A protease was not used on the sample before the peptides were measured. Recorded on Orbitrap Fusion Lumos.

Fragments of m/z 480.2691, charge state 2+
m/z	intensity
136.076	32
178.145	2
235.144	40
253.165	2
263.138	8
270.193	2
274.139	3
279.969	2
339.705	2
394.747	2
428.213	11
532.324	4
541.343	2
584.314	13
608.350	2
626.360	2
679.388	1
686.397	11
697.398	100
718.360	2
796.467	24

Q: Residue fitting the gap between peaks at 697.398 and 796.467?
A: Gap 99.069: valine (V), residue mass 99.068.

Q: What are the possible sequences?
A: YVIRPGPSA (0.99)

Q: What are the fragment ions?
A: 274.139 is y3+, 428.213 is y5+, 584.314 is y6+, 697.398 is y7+, 796.467 is y8+, 263.138 is b2+, 532.324 is b4+, 686.397 is b6+, 679.388 is y7-H2O+, 235.144 is a2+, 270.193 is internal-IR, 136.076 is imm Y

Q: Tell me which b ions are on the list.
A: b2, b4 and b6.